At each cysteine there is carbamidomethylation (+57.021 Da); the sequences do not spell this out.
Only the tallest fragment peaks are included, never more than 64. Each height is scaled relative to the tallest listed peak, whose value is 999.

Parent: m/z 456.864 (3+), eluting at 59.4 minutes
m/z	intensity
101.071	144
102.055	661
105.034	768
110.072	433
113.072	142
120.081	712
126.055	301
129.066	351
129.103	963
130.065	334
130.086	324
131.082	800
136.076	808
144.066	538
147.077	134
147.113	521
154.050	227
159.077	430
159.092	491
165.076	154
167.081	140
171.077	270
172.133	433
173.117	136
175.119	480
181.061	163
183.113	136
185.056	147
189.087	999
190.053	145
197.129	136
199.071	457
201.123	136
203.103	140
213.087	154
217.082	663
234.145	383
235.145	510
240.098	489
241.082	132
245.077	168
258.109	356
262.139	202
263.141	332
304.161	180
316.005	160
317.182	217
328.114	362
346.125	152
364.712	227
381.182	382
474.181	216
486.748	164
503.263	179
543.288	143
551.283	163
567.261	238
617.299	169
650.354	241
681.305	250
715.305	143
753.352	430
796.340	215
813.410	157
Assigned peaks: y_1 +K = 147.113; y_2 +S = 234.145; y_3 +M[Oxidation] = 381.182; y_4 +W = 567.261; y_5 +N = 681.305; y_6 +D = 796.340; b_2 +DT = 217.082; b_3 +E = 346.125; b_4 +Q = 474.181; y_1-H2O = 129.103; y_1-NH3 = 130.086; y_3-CH4SO = 317.182; y_4-CH4SO = 503.263; b_2-H2O = 199.071; b_3-H2O = 328.114; a_2 = 189.087; imm(Q) = 101.071; imm(E) = 102.055; imm(W) = 159.092
Best hit: DTEQVDNWM[Oxidation]SK (confidence 99%)
Theoretical neutral mass: 1367.5663 Da
Explained intensity: 37%
Cleavages seen: 9 of 10
Protein: Spectrin alpha chain, non-erythrocytic 1 (SPTAN1, Q13813)
Order not fixed by the main ion series: D1-T2

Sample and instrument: Species sampled: Homo sapiens. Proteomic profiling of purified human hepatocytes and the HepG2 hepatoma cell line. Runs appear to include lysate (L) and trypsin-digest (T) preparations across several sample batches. Recorded for this sample: method: Q Exactive, LC-MS/MS. Digestion enzyme: trypsin. Dissociation method: HCD.